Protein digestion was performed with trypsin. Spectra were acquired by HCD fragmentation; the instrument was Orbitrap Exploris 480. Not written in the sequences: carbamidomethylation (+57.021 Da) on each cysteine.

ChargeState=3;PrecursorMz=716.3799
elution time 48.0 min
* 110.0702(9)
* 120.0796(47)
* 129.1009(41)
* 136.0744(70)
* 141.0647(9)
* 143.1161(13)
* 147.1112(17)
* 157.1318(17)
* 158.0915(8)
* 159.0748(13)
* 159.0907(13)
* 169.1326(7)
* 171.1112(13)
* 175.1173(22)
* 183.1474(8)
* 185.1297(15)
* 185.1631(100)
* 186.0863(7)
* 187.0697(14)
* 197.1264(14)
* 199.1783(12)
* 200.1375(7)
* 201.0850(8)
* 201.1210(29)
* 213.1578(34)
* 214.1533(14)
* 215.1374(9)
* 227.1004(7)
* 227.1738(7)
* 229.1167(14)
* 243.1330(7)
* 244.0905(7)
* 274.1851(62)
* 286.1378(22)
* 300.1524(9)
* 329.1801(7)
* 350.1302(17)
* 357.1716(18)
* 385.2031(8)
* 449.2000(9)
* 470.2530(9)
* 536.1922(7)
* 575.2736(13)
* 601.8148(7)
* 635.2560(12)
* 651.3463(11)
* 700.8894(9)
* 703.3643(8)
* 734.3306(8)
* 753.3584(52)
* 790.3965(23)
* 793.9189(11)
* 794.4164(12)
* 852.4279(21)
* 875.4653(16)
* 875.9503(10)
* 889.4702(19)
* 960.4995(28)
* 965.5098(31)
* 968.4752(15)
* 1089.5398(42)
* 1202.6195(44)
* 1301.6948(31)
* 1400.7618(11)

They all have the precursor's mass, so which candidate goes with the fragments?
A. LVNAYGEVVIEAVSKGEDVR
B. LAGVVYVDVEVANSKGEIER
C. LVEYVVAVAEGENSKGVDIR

Which one? A, LVNAYGEVVIEAVSKGEDVR.

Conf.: 99%
Peaks accounted for:
175.1173  y(1)
274.1851  y(2)
575.2736  y(5)
703.3643  y(6)
790.3965  y(7)
889.4702  y(8)
960.4995  y(9)
1089.5398  y(10)
1202.6195  y(11)
601.8148  y(11)²⁺
1301.6948  y(12)
651.3463  y(12)²⁺
1400.7618  y(13)
700.8894  y(13)²⁺
793.9189  y(15)²⁺
213.1578  b(2)
158.0915  y(1)-NH3
185.1631  a(2)
143.1161  int(AV-CO)
159.0748  int(GE-CO)
171.1112  int(AV)
186.0863  int(NA)
187.0697  int(GE)
201.0850  int(EA)
201.1210  int(EV-CO)
215.1374  int(IE-CO)
229.1167  int(EV)
243.1330  int(IE)
286.1378  int(GEV)
300.1524  int(EAV)
350.1302  int(YGE)
385.2031  int(GEVV)
449.2000  int(YGEV)
136.0744  imm. Y
794.4164  y(15)²⁺ iso1